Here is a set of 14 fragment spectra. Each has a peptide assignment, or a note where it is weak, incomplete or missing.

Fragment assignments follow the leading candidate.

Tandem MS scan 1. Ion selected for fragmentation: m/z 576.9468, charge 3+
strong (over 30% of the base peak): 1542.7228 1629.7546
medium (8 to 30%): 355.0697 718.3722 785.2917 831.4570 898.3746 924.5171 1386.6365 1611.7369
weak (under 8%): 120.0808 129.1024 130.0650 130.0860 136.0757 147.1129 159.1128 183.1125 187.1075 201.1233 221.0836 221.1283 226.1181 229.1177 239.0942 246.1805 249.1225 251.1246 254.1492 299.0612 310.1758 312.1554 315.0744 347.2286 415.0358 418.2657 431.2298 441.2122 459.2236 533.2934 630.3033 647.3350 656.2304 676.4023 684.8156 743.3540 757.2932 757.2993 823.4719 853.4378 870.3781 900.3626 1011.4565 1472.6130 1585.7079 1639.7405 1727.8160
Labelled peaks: 147.1129 = y1; 246.1805 = y2; 347.2286 = y3; 418.2657 = y4; 533.2934 = y5; 647.3350 = y6; 718.3722 = y7; 831.4570 = y8; 1386.6365 = y12; 743.3540 = y13^2; 1542.7228 = y14; 1629.7546 = y15; 187.1075 = b2; 785.2917 = b7; 898.3746 = b8; 1011.4565 = b9; 129.1024 = y1-18; 130.0860 = y1-17; 201.1233 = y4-17^2; 630.3033 = y6-17; 684.8156 = y12-18^2; 1611.7369 = y15-18; 226.1181 = b3-18; 159.1128 = a2; 757.2993 = a7; 870.3781 = a8
Potential peptides:
  VSGVEC(+57.02)MIIANDATVK with a sodium ion in place of a proton (+21.982 Da) (unlocalised) (prob. 0.90)
Protein's organism: Homo sapiens

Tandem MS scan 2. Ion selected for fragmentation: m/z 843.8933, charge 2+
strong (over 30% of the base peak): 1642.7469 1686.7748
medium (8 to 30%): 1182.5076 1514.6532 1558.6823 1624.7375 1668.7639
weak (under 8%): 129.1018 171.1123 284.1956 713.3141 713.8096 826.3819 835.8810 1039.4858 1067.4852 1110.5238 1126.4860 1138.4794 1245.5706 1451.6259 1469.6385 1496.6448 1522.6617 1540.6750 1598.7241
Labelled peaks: 1126.4860 = y10; 171.1123 = b2; 284.1956 = b3; 1182.5076 = b11; 1469.6385 = b13; 1540.6750 = b14; 129.1018 = y1-18; 1598.7241 = y14-17; 1451.6259 = b13-18; 1522.6617 = b14-18; 1686.7748 = precursor
Potential peptides:
  AVIYNPATQADWTAK, carrying a calcium ion in place of two protons (+37.947 Da) at an undetermined site (prob. 0.40)
  something else (prob. 0.60)

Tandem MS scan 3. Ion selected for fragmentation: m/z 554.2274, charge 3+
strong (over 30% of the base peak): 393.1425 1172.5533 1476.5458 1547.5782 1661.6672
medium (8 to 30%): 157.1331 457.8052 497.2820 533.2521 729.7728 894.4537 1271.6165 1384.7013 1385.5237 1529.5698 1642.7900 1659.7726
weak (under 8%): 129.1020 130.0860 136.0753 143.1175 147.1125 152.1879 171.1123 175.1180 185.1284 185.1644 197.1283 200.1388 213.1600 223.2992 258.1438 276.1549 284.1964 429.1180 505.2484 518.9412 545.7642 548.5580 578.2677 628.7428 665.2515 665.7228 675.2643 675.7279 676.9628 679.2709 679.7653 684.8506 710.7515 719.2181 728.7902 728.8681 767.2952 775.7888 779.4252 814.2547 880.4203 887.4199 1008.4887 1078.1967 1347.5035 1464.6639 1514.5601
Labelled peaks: none
Potential peptides: not identified

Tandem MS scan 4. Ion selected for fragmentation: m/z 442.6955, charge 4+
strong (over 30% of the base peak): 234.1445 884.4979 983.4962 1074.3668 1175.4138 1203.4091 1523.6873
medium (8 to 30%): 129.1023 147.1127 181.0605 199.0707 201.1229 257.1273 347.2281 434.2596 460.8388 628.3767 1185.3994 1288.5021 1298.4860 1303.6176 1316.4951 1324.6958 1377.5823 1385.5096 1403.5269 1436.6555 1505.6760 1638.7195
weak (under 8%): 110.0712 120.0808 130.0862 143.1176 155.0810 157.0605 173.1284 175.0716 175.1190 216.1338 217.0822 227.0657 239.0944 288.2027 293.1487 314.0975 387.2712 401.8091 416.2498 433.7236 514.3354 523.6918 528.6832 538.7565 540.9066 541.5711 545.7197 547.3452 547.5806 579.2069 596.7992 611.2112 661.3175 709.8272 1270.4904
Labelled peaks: 147.1127 = y1; 234.1445 = y2; 347.2281 = y3; 434.2596 = y4; 547.3452 = y5; 596.7992 = y10^2; 661.3175 = y11^2; 1436.6555 = y12; 1523.6873 = y13; 1638.7195 = y14; 611.2112 = b10^2; 129.1023 = y1-18; 130.0862 = y1-17; 216.1338 = y2-18; 416.2498 = y4-18; 1303.6176 = y11-18; 709.8272 = y12-18^2; 1505.6760 = y13-18; 227.0657 = b2-18; 314.0975 = b3-18; 1074.3668 = b9-18; 1203.4091 = b10-18; 1316.4951 = b11-18; 1403.5269 = b12-18; 217.0822 = a2; 173.1284 = internal-LS-28; 201.1229 = internal-LS; 110.0712 = immonium H
Potential peptides:
  EDSDEVHLEELSLSK with a calcium ion in place of two protons (+37.947 Da) (unlocalised) (prob. 0.90)
Protein's organism: Homo sapiens

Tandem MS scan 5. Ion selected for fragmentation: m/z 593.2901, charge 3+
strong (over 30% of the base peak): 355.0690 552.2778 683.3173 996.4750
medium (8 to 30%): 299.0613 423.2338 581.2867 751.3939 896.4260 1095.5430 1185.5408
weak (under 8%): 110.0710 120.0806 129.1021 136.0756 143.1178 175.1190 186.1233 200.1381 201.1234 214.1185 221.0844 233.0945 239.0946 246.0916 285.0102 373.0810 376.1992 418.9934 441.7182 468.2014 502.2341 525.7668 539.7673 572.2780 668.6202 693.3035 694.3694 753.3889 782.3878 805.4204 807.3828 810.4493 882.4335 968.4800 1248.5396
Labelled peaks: 175.1190 = y1; 423.2338 = y3; 552.2778 = y4; 683.3173 = y5; 782.3878 = y6; 896.4260 = y7; 468.2014 = b3; 581.2867 = b4; 694.3694 = b5; 751.3939 = b6; 376.1992 = b6^2; 882.4335 = b7; 441.7182 = b7^2; 996.4750 = b8; 1095.5430 = b9; 539.7673 = b9-17^2; 143.1178 = a1; 968.4800 = a8; 186.1233 = internal-NV-28; 214.1185 = internal-NV; 246.0916 = internal-MN; 110.0710 = immonium H; 120.0806 = immonium F
Potential peptides:
  (+57.02)-LC(+57.02)HLLGMNVMEFTR (prob. 0.40)
  LC(+57.02)H(+57.02)LLGMNVMEFTR (prob. 0.35)
  something else (prob. 0.25)

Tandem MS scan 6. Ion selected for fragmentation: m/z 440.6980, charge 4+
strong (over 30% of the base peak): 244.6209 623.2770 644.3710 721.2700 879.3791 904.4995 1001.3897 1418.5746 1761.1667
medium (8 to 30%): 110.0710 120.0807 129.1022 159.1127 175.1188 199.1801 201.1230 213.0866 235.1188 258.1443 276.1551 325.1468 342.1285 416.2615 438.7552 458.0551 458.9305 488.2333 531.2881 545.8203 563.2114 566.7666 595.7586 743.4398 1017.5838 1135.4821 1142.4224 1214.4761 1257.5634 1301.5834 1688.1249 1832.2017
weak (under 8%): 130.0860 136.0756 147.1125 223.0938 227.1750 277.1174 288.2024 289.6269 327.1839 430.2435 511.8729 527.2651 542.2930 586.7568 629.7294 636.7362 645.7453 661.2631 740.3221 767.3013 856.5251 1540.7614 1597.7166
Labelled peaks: 147.1125 = y1; 276.1551 = y2; 488.2333 = y4; 244.6209 = y4^2; 740.3221 = y6; 661.2631 = y11^2; 1418.5746 = y12; 767.3013 = y13^2; 511.8729 = y13^3; 227.1750 = b2; 721.2700 = b6; 1135.4821 = b10; 129.1022 = y1-18; 130.0860 = y1-17; 258.1443 = y2-18; 199.1801 = a2; 342.1285 = internal-DPE; 110.0710 = immonium H
Potential peptides:
  LLDPEDISVDHPDEK with a calcium ion in place of two protons (+37.947 Da); the site is not settled (prob. 0.90)
Protein's organism: Homo sapiens

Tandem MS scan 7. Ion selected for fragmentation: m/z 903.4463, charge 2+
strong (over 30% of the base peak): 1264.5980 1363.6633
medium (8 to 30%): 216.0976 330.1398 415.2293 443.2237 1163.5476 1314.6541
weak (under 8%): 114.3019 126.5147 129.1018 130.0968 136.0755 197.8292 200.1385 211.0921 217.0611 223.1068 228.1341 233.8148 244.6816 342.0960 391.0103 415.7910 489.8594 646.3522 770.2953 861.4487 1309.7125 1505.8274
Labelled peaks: 646.3522 = y6; 1163.5476 = y11; 1264.5980 = y12; 1363.6633 = y13; 216.0976 = b2; 330.1398 = b3; 443.2237 = b4; 415.2293 = a4; 200.1385 = internal-NI-28; 228.1341 = internal-NI
Potential peptides:
  SQNIVTDS(+27.99)SSLSAEAIR (prob. 0.10)
  SQNIVTDSS(+27.99)SLSAEAIR (prob. 0.10)
  SQNIVTDSSS(+27.99)LSAEAIR (prob. 0.10)
  something else (prob. 0.70)

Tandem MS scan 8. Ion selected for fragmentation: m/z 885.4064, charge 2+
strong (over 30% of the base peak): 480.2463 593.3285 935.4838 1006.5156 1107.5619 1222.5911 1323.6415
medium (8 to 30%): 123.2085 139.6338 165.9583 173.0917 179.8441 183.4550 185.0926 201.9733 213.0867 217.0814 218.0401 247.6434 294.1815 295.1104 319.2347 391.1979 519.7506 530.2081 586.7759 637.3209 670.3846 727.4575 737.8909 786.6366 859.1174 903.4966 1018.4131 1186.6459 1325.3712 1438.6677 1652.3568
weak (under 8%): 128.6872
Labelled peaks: 294.1815 = y2; 480.2463 = y4; 593.3285 = y5; 935.4838 = y8; 1006.5156 = y9; 1107.5619 = y10; 1222.5911 = y11; 1323.6415 = y12; 1438.6677 = y13; 391.1979 = y3-18; 213.0867 = b2-18; 530.2081 = b5-18; 173.0917 = internal-TA; 217.0814 = internal-TD
Potential peptides:
  ETTDTDTADQVIAS(+27.99)FK (prob. 0.90)
Molecular formula: C74H116N18O32
Precursor mass error: -1.2 ppm
Intensity explained: 68%
Protein's organism: Homo sapiens

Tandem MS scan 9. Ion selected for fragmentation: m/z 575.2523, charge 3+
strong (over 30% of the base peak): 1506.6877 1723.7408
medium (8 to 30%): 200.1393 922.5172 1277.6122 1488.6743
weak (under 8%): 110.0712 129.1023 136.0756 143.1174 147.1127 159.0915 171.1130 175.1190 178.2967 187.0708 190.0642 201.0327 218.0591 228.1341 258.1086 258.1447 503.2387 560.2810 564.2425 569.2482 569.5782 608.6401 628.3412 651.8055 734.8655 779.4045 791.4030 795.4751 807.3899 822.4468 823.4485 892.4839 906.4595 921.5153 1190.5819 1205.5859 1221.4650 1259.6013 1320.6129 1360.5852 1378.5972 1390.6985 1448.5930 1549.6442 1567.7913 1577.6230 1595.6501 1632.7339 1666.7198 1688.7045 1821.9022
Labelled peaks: 147.1127 = y1; 503.2387 = y8^2; 1205.5859 = y10; 1320.6129 = y11; 1506.6877 = y12; 1666.7198 = y13; 218.0591 = b2; 1221.4650 = b10; 1448.5930 = b12; 1577.6230 = b13; 129.1023 = y1-18; 258.1447 = y2-18; 651.8055 = y11-18^2; 1488.6743 = y12-18; 190.0642 = a2; 1549.6442 = a13; 569.2482 = precursor-18^3; 569.5782 = precursor-17^3; 1723.7408 = precursor; 110.0712 = immonium H; 159.0915 = immonium W
Potential peptides:
  GC(+57.02)WDSIHVVEVQEK with a calcium ion in place of two protons (+37.947 Da); the site is not settled (prob. 0.90)
Protein's organism: Homo sapiens

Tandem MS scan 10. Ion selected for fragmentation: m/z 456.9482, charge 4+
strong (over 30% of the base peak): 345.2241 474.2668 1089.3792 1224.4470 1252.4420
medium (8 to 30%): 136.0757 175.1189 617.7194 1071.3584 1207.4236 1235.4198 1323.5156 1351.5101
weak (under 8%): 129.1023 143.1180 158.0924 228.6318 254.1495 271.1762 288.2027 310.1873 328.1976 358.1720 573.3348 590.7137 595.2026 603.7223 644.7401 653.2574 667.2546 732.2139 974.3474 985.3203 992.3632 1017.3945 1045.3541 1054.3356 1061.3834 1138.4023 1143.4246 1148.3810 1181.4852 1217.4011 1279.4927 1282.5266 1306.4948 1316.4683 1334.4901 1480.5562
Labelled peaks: 175.1189 = y1; 288.2027 = y2; 345.2241 = y3; 474.2668 = y4; 573.3348 = y5; 1181.4852 = y9; 1282.5266 = y10; 358.1720 = b3; 1089.3792 = b9; 1252.4420 = b10; 1351.5101 = b11; 1480.5562 = b12; 158.0924 = y1-17; 271.1762 = y2-17; 328.1976 = y3-17; 228.6318 = y4-18^2; 1235.4198 = b10-17; 617.7194 = b10-18^2; 1334.4901 = b11-17; 667.2546 = b11-18^2; 1061.3834 = a9; 1224.4470 = a10; 1323.5156 = a11; 136.0757 = immonium Y
Potential peptides:
  NKDQGTYEDYVEGLR + a calcium ion in place of two protons (+37.947 Da) (site open) (prob. 0.90)
Protein's organism: Homo sapiens

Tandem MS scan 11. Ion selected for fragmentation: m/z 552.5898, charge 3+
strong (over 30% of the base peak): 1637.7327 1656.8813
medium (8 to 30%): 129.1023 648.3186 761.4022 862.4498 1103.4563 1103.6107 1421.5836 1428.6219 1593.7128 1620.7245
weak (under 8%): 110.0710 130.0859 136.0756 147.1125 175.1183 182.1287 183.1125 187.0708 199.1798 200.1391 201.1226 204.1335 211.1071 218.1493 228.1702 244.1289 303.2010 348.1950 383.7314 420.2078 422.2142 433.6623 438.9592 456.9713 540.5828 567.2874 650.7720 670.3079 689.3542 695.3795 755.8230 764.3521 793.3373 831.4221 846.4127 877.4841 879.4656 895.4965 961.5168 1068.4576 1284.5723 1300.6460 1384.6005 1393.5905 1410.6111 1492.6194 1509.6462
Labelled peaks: 147.1125 = y1; 218.1493 = y2; 1284.5723 = y12; 1428.6219 = y14; 764.3521 = y15^2; 1509.6462 = b15; 129.1023 = y1-18; 130.0859 = y1-17; 201.1226 = y2-17; 1410.6111 = y14-18; 211.1071 = b2-17; 1421.5836 = b14-17; 1492.6194 = b15-17; 200.1391 = a2
Potential peptides:
  QVGSGVTTDQVQAEAK and a calcium ion in place of two protons (+37.947 Da), position not fixed by the fragments (prob. 0.40)
  something else (prob. 0.60)

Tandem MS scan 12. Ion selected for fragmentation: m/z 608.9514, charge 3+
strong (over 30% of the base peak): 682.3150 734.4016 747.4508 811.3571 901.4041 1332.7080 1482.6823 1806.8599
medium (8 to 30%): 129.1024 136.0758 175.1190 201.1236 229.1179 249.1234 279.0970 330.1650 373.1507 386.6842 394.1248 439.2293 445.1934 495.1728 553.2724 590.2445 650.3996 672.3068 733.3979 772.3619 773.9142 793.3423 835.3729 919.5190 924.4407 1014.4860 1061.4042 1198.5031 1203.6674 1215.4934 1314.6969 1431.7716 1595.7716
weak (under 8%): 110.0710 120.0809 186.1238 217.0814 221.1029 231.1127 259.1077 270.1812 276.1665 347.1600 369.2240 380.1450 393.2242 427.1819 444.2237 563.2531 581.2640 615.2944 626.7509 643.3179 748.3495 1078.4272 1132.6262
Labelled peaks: 175.1190 = y1; 276.1665 = y2; 439.2293 = y3; 553.2724 = y4; 682.3150 = y5; 811.3571 = y6; 924.4407 = y7; 393.2242 = b3; 643.3179 = b5; 772.3619 = b6; 386.6842 = b6^2; 901.4041 = b7; 1014.4860 = b8; 793.3423 = y6-18; 380.1450 = internal-SYE; 110.0710 = immonium H; 136.0758 = immonium Y
Potential peptides:
  VVH(+57.02)SYEELEENYTR (prob. 0.65)
  (+57.02)-VVHSYEELEENYTR (prob. 0.05)
  something else (prob. 0.30)

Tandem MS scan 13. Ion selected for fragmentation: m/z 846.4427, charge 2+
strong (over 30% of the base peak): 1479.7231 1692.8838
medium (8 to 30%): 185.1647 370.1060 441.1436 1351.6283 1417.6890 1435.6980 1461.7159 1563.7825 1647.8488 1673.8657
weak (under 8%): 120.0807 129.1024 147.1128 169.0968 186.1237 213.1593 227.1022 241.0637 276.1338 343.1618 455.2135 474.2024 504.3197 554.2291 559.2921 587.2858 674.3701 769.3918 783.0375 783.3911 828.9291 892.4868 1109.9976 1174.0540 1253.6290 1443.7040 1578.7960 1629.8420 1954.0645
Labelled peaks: 147.1128 = y1; 674.3701 = y6; 1253.6290 = y11; 1479.7231 = y13; 1578.7960 = y14; 213.1593 = b2; 129.1024 = y1-18; 1461.7159 = y13-18; 185.1647 = a2
Potential peptides:
  LVPELDTIVPLESTK and a calcium ion in place of two protons (+37.947 Da), position not fixed by the fragments (prob. 0.40)
  something else (prob. 0.60)

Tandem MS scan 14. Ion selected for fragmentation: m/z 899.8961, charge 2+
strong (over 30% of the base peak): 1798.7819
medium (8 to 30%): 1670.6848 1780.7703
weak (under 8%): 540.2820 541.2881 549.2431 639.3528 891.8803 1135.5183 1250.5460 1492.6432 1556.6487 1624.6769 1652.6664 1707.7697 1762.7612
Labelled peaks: 549.2431 = y4; 1556.6487 = y12; 1135.5183 = b9; 1250.5460 = b10; 1492.6432 = b12; 1652.6664 = b13; 1624.6769 = a13; 1798.7819 = precursor
Potential peptides:
  LEEEQIILEDQNC(+57.02)K + a calcium ion in place of two protons (+37.947 Da) (site open) (prob. 0.40)
  something else (prob. 0.60)

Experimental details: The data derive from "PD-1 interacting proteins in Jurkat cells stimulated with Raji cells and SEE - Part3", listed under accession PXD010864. The sample was prepared from Homo sapiens. The protease here was trypsin. The data come from Orbitrap Fusion Lumos. The software merged each recognised isotope cluster into one peak at charge 1.